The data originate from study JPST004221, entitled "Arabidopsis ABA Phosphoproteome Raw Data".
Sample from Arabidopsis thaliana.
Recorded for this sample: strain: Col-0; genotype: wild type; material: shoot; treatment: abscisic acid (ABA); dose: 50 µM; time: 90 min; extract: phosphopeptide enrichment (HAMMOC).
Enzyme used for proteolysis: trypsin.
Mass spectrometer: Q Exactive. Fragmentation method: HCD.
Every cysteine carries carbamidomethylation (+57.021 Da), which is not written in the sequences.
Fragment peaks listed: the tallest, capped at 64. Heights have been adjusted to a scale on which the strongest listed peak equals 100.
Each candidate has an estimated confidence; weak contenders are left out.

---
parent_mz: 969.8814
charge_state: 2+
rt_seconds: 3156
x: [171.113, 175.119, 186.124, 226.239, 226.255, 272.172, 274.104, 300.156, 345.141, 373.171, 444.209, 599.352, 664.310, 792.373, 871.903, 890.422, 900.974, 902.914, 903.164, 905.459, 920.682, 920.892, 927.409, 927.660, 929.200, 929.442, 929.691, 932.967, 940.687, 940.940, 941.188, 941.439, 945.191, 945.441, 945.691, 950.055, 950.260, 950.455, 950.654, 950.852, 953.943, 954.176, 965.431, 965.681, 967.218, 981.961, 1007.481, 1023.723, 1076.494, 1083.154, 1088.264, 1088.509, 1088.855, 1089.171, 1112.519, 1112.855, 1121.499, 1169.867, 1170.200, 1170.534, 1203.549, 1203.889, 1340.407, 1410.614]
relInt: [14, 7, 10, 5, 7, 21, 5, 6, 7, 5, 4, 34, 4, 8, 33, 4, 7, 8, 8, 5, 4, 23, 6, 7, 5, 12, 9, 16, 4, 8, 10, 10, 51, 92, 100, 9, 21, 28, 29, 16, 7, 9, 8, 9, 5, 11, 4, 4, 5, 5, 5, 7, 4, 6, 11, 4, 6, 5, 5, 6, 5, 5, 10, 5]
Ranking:
1. GKFT[Phospho]S[Phospho]DEDNADPEVVR (0.60)
2. none of these (0.40)
Neutral mass: 1937.748 Da
Explained peaks: 175.119 = y1 | 186.124 = b2 | 599.352 = y5 | 920.892 = precursor-H3PO4 2+ | 1340.407 = b11